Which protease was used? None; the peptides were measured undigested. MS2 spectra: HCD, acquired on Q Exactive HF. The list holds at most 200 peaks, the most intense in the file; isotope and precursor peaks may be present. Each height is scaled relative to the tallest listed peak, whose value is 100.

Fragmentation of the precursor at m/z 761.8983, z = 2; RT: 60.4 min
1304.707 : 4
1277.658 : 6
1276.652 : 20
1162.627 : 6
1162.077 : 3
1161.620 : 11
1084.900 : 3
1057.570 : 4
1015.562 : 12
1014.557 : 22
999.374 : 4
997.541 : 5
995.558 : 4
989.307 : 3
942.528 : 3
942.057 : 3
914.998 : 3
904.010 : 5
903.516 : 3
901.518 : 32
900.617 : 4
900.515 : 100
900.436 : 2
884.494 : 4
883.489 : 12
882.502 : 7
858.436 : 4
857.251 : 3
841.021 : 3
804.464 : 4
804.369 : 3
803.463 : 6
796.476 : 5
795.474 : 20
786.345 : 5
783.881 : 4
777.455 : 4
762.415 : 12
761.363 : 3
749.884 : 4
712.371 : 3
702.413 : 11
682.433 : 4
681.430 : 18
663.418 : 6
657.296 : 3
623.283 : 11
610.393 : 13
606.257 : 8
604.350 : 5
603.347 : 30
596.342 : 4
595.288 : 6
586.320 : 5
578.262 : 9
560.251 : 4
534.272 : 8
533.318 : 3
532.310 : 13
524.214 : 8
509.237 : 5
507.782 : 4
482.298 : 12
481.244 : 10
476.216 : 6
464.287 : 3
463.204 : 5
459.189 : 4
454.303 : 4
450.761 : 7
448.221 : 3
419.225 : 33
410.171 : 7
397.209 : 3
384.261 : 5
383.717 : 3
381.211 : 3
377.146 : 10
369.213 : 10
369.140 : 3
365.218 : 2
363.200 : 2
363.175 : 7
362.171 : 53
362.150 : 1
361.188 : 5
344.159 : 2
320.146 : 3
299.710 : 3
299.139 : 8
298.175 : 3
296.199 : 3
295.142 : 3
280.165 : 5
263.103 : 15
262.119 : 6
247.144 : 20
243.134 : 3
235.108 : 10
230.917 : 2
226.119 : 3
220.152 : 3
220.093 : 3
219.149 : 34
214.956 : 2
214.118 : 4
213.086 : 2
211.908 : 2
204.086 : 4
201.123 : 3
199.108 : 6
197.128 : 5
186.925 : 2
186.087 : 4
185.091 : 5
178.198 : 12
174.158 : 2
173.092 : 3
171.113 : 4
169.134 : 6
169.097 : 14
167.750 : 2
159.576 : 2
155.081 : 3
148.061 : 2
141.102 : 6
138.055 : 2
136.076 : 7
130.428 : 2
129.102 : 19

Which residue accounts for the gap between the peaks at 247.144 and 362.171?
The gap equals 115.027 and corresponds to aspartate (D), which has a residue mass of 115.027.

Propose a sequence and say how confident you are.
VFDFNPTVALKANS
Estimated confidence: 0.99
Not ruled out: n/a

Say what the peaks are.
171.113: internal-VA; 186.087: internal-AN; 199.108: internal-PT; 201.123: internal-TV; 219.149: a2; 220.093: y2; 220.152: a2 13C; 235.108: internal-FD-CO; 247.144: b2; 262.119: internal-FN; 263.103: internal-FD; 280.165: internal-PTV-H2O; 298.175: internal-PTV; 344.159: b3-H2O; 362.171: b3; 363.175: b3 13C; 369.213: internal-PTVA; 377.146: internal-DFN; 384.261: internal-ALKA; 410.171: internal-FDF; 419.225: y4; 450.761: y9++; 481.244: a4; 482.298: internal-PTVAL; 507.782: y10++; 509.237: b4; 524.214: internal-FDFN; 532.310: y5; 533.318: y5 13C; 586.320: y6-NH3; 595.288: a5; 603.347: y6; 604.350: y6 13C; 606.257: b5-NH3; 610.393: internal-PTVALK; 623.283: b5; 702.413: y7; 712.371: y13++; 803.463: y8; 804.464: y8 13C; 882.502: y9-H2O; 883.489: y9-NH3; 884.494: y9-NH3 13C; 900.515: y9; 901.518: y9 13C; 1014.557: y10; 1015.562: y10 13C; 1161.620: y11; 1162.627: y11 13C; 1276.652: y12; 1277.658: y12 13C